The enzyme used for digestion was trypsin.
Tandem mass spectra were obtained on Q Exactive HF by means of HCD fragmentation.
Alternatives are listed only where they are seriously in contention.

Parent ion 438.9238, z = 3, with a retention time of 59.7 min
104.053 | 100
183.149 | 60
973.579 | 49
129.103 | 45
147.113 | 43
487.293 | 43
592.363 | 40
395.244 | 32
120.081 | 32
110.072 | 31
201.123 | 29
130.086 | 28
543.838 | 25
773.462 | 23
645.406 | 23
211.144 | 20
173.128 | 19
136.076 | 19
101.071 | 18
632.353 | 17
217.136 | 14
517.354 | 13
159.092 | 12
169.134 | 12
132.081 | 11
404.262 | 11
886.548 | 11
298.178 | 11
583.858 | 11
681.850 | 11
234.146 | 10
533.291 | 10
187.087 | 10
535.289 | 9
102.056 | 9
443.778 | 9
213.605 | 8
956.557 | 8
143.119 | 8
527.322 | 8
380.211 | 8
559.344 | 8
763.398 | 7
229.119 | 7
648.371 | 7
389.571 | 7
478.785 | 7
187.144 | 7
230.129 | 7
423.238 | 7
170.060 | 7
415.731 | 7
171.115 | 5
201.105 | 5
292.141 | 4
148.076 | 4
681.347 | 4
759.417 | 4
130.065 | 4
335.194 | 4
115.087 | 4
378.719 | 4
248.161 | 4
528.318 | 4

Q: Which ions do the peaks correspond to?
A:
147.113  y1+
248.161  y2+
404.262  y3+
645.406  y5+
773.462  y6+
886.548  y7+
443.778  y7++
973.579  y8+
487.293  y8++
543.838  y9++
592.363  y10++
395.244  y10+++
129.103  y1-H2O+
130.086  y1-NH3+
378.719  y6-NH3++
956.557  y8-NH3+
478.785  y8-NH3++
201.105  a2+
173.128  internal IS-CO
183.149  internal PI-CO
201.123  internal IS
211.144  internal PI
298.178  internal PIS
101.071  imm. Q
104.053  imm. M

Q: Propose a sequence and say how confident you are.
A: MPISLQQIRTK
Certainty: near certain